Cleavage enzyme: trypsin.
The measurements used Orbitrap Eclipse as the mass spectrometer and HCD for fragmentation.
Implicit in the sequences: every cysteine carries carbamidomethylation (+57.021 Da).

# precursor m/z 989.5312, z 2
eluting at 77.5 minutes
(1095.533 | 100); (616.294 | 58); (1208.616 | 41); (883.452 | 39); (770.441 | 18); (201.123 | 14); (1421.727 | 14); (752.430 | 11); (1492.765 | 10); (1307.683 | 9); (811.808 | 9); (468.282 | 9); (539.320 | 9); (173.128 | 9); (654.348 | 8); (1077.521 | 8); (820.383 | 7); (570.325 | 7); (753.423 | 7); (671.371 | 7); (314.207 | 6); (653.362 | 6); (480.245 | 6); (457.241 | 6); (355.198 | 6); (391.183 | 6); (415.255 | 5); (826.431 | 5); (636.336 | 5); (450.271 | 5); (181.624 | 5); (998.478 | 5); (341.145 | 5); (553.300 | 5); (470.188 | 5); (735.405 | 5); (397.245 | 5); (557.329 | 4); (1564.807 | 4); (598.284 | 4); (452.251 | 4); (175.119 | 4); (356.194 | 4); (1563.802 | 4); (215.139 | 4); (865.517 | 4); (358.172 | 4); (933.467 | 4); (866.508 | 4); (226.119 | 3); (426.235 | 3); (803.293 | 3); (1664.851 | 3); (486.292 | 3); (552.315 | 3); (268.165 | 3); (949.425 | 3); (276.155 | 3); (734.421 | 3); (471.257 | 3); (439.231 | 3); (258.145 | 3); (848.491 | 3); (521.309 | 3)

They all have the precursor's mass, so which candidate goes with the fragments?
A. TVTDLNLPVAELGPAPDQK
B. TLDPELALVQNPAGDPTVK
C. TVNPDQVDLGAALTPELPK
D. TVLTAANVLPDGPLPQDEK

Option D. Matched ions (b and y): 1 for A, 1 for B, 3 for C and 21 for D.

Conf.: confident, 99%
Annotation:
y10 1095.533
y5 616.294
y11 1208.616
y8 883.452
b8 770.441
b2 201.123
y13 1421.727
b8-H2O 752.430
y14 1492.765
y12 1307.683
b5-H2O 468.282
b6-H2O 539.320
a2 173.128
y12^2 654.348
y10-H2O 1077.521
b7 671.371
b3 314.207
b7-H2O 653.362
PDGPL internal 480.245
y3 391.183
b4 415.255
y7 826.431
y9 998.478
PQD internal 341.145
PQDE internal 470.188
b4-H2O 397.245
b6 557.329
y15 iso1 1564.807
y5-H2O 598.284
AANV internal 356.194
y15 1563.802
LT internal 215.139
b9-H2O 865.517
TAAN internal 358.172
PQ internal 226.119
y16 1664.851
b5 486.292
GPL internal 268.165
y2 276.155
y2-H2O 258.145